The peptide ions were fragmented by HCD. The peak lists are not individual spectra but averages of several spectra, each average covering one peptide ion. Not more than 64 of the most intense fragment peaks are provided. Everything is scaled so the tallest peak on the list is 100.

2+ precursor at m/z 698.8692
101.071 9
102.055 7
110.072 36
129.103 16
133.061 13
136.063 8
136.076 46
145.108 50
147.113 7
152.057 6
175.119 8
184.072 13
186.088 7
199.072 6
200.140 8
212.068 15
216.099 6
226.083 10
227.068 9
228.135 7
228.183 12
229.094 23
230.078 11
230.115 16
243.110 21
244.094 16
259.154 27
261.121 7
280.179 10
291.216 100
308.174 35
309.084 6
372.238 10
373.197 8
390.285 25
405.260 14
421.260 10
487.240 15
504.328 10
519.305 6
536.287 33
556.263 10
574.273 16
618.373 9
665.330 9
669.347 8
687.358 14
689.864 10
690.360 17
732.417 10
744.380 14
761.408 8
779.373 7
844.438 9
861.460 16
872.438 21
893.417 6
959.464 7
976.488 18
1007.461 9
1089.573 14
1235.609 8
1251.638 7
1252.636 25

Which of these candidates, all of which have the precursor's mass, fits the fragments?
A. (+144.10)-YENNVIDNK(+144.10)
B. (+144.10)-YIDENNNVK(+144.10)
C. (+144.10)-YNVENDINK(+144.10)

B.

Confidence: very high
Identified fragments:
- 291.216: y(1)
- 390.285: y(2)
- 504.328: y(3)
- 618.373: y(4)
- 732.417: y(5)
- 861.460: y(6)
- 976.488: y(7)
- 1089.573: y(8)
- 308.174: b(1)
- 421.260: b(2)
- 536.287: b(3)
- 665.330: b(4)
- 779.373: b(5)
- 893.417: b(6)
- 1007.461: b(7)
- 844.438: y(6)-17
- 959.464: y(7)-17
- 280.179: a(1)
- 689.864: precursor-18(2+)
- 690.360: precursor-17(2+)
- 216.099: int. EN-28
- 226.083: int. EN-18
- 229.094: int. NN
- 244.094: int. EN
- 102.055: immonium E
- 136.076: immonium Y
- 145.108: tag ion